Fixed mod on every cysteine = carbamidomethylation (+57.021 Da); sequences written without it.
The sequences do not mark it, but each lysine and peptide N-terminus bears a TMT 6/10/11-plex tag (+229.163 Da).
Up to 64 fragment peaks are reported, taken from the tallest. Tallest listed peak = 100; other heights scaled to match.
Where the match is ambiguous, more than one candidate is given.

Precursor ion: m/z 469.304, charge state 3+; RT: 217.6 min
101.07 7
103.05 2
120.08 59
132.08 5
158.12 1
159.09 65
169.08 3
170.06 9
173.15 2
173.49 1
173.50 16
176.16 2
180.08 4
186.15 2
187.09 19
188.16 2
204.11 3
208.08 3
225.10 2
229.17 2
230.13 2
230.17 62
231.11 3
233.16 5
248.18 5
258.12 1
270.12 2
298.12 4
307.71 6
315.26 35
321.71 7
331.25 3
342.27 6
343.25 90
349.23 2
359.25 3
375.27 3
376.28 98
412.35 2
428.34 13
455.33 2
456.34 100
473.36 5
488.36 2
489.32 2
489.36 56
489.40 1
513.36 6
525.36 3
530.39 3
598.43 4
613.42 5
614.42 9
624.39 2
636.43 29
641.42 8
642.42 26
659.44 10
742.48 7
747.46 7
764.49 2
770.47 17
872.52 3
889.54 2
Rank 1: IIWQFIK (99%)
PTMs: only the fixed ones; Calculated monoisotopic mass: 1404.8899 Da; Backbone bonds with an ion: 6 of 6; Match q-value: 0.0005; Residues whose order the peaks leave open: none
Peak identities:
* 101.07 = Imm-Q
* 120.08 = Imm-F
* 159.09 = Imm-W
* 230.17 = intact tag
* 315.26 = a1
* 343.25 = b1
* 359.25 = y1-NH3
* 376.28 = y1
* 428.34 = a2
* 456.34 = b2
* 489.36 = y2
* 614.42 = a3
* 636.43 = y3
* 642.42 = b3
* 742.48 = a4
* 747.46 = y4-NH3
* 764.49 = y4
* 770.47 = b4

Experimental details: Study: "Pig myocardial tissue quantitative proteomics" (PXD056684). The sample was prepared from Sus scrofa domesticus. Peptides were generated by digestion with trypsin. Recorded with HCD fragmentation (instrument: Orbitrap Fusion).